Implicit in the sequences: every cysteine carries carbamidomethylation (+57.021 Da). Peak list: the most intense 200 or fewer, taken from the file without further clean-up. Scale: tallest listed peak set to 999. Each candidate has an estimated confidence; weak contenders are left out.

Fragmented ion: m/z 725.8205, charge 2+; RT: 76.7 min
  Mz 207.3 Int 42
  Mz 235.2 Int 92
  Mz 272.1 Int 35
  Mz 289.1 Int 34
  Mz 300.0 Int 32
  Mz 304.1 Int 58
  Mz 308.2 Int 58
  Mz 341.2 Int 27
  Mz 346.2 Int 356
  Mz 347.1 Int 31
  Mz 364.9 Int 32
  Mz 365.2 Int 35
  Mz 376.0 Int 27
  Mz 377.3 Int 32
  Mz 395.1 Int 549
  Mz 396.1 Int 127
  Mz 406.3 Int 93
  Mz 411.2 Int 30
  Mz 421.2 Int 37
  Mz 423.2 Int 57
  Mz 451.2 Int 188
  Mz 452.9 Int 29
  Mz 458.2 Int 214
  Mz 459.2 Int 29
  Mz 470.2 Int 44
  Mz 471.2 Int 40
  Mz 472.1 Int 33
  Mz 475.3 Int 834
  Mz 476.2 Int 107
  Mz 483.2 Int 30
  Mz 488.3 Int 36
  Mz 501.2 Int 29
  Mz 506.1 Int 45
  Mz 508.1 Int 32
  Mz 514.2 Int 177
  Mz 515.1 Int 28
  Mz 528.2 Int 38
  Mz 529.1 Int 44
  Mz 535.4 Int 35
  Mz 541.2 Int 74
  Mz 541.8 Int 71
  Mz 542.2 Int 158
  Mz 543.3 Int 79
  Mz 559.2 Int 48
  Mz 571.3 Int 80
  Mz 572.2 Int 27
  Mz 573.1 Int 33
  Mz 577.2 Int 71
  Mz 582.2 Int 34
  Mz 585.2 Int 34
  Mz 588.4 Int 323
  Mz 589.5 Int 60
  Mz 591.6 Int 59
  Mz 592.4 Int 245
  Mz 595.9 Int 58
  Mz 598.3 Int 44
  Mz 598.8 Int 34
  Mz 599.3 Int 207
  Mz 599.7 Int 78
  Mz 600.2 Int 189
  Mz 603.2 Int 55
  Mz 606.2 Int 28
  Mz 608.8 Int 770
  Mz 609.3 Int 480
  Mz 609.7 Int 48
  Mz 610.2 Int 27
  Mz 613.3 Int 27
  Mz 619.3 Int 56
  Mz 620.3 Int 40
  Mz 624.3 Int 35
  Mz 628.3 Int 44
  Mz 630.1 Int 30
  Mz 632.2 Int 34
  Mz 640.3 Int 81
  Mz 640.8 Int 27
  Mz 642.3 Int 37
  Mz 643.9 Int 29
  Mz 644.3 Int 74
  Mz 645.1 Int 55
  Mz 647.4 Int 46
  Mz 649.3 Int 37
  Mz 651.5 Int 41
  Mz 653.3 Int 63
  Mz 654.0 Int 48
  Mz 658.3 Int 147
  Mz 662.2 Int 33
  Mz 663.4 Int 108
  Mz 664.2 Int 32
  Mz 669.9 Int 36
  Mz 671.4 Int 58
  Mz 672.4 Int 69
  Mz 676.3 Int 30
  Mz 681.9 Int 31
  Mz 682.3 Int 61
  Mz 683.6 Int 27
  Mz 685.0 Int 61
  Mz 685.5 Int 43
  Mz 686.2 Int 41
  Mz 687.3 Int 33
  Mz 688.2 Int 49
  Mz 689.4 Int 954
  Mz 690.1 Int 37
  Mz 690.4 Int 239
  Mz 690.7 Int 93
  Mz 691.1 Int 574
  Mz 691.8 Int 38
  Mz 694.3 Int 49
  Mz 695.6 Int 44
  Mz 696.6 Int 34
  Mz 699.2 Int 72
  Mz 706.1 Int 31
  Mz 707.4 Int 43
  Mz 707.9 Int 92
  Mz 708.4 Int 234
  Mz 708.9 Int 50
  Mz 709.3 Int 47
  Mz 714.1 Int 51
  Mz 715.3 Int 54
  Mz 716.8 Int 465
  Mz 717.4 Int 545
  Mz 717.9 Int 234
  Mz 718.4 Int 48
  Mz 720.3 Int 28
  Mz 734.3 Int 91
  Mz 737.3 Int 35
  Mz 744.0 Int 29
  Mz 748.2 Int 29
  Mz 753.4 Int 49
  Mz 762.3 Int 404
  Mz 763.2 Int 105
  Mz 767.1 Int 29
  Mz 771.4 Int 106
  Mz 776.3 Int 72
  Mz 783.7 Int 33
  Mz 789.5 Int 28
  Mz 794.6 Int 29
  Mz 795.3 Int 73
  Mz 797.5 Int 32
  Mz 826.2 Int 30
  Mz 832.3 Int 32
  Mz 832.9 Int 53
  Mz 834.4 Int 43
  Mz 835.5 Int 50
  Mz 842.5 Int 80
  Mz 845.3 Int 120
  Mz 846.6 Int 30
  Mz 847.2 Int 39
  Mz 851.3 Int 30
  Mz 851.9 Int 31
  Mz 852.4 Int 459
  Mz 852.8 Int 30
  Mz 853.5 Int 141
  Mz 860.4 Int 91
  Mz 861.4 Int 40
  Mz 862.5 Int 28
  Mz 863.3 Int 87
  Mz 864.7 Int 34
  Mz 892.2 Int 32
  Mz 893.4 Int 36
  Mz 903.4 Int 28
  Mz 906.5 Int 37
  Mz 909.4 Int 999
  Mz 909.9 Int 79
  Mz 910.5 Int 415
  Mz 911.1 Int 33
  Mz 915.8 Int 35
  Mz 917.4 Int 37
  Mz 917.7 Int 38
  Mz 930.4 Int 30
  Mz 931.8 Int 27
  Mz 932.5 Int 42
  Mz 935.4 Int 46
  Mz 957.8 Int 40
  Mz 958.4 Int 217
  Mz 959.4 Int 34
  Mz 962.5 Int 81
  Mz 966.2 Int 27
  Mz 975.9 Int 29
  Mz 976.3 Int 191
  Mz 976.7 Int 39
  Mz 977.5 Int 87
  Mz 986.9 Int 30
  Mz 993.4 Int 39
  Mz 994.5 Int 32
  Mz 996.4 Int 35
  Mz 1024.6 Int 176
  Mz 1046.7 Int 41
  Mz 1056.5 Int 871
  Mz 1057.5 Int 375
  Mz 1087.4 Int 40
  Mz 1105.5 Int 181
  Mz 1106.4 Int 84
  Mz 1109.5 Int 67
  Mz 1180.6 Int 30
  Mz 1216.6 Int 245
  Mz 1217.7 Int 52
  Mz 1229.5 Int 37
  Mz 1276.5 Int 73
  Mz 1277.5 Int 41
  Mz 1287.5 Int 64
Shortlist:
- YACFGYTIEGNR - 99%
Modifications: only the fixed ones | Chemical formula: C64H91N17O20S | Mass error: -5.7 ppm | Intensity explained: 49% | Bonds covered: 10 of 11 | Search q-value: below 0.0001 | Organism: Prymnesium parvum | Stretches of unproven order: Y1-A2
Matched peaks: 235.2 = b_2+; 289.1 = y_2+; 346.2 = y_3+; 395.1 = b_3+; 396.1 = b_3+ M+1; 458.2 = y_4-NH3+; 459.2 = y_4-NH3+ M+1; 475.3 = y_4+; 476.2 = y_4+ M+1; 514.2 = a_4+; 542.2 = b_4+; 588.4 = y_5+; 589.5 = y_5+ M+1; 599.3 = b_5+; 608.8 = y_10++; 671.4 = y_6-H2O+; 689.4 = y_6+; 716.8 = prec-H2O++; 734.3 = a_6+; 762.3 = b_6+; 763.2 = b_6+ M+1; 834.4 = y_7-H2O+; 845.3 = b_7-H2O+; 852.4 = y_7+; 863.3 = b_7+; 909.4 = y_8+; 958.4 = b_8-H2O+; 959.4 = b_8-H2O+ M+1; 976.3 = b_8+; 1056.5 = y_9+; 1057.5 = y_9+ M+1; 1105.5 = b_9+; 1106.4 = b_9+ M+1; 1216.6 = y_10+; 1217.7 = y_10+ M+1; 1276.5 = b_11+; 1277.5 = b_11+ M+1

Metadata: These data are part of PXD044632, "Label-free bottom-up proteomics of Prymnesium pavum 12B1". organism=Prymnesium parvum. The digest was prepared with trypsin. Spectra were acquired by CID fragmentation; the instrument was Orbitrap Fusion. Fragment m/z values are accurate only to about 0.5.